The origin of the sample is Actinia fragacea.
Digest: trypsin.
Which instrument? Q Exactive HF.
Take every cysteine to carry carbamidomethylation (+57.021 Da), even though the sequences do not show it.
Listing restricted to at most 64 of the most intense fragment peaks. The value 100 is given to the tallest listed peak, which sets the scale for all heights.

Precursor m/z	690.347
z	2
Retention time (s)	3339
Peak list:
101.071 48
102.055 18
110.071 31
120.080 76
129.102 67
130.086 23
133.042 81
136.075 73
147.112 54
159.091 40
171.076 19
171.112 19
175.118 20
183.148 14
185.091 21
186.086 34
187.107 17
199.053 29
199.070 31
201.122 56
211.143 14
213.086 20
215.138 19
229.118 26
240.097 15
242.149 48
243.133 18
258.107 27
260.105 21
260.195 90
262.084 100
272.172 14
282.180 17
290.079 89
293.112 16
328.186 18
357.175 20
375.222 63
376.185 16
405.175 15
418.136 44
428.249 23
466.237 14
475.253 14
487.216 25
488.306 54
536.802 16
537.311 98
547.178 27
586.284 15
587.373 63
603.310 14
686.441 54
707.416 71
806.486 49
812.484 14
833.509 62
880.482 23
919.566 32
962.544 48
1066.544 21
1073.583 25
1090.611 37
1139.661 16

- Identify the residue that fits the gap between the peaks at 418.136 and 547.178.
  The difference is 129.042, which corresponds to glutamate (E), residue mass 129.043.

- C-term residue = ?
  K, lysine.

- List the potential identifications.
    CEQEFVVIDLK, confident, 99%

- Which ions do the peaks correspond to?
  147.112 = y1 +K, 260.195 = y2 +L, 375.222 = y3 +D, 488.306 = y4 +I, 587.373 = y5 +V, 686.441 = y6 +V, 833.509 = y7 +F, 962.544 = y8 +E, 1090.611 = y9 +Q, 290.079 = b2 +CE, 418.136 = b3 +Q, 547.178 = b4 +E, 129.102 = y1-H2O, 130.086 = y1-NH3, 1073.583 = y9-NH3, 536.802 = y9-H2O²⁺, 133.042 = a1, 262.084 = a2, 201.122 = int(ID-CO), 229.118 = int(ID), 240.097 = int(EQ-H2O), 258.107 = int(EQ), 328.186 = int(VID), 376.185 = int(EFV), 405.175 = int(QEF), 475.253 = int(EFVV), 101.071 = immonium Q, 102.055 = immonium E, 120.080 = immonium F